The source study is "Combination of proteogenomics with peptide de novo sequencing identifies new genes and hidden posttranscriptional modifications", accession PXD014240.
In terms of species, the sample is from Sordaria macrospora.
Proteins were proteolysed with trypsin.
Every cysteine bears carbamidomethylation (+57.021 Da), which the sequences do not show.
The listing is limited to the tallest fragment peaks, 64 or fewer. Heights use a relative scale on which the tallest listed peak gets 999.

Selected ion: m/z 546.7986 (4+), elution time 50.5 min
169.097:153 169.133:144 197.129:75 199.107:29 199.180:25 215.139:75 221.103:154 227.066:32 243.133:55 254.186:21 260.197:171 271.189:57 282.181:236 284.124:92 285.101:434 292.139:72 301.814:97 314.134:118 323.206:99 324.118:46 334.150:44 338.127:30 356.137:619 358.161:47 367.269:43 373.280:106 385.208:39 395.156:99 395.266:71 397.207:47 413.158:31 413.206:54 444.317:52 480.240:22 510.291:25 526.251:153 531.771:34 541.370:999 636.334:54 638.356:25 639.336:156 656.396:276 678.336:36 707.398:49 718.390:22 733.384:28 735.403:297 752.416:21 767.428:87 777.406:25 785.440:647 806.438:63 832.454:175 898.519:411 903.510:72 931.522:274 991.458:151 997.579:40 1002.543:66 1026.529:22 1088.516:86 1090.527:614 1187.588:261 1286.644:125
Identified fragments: 260.197 [y(2)], 373.280 [y(3)], 444.317 [y(4)], 541.370 [y(5)], 271.189 [y(5)^2], 656.396 [y(6)], 785.440 [y(7)], 898.519 [y(8)], 997.579 [y(9)], 285.101 [b(2)], 356.137 [b(3)], 678.336 [b(6)], 991.458 [b(9)], 1090.527 [b(10)], 1187.588 [b(11)], 1286.644 [b(12)], 767.428 [y(7)-H2O], 221.103 [b(2)-CH4SO], 292.139 [b(3)-CH4SO], 338.127 [b(3)-H2O], 1026.529 [b(10)-CH4SO], 169.097 [internal-AP], 169.133 [internal-VP-CO], 197.129 [internal-VP], 199.107 [internal-PT], 215.139 [internal-IE-CO], 243.133 [internal-IE], 282.181 [internal-PAI], 284.124 [internal-DPA], 314.134 [internal-PTD], 323.206 [internal-PPK], 358.161 [internal-IED], 395.266 [internal-PAIL], 397.207 [internal-DPAI], 636.334 [internal-PPKPTD]
Suggested sequence: M(+15.99)HAPPKPTDVPVIEDPAILK (confident, 99%)
Mods: oxidation on M1
Error: -0.3 ppm
Cleavages seen: 13 of 19
Protein: Flavodoxin-like domain-containing protein (SMACR_00501, A0A8S8ZX84)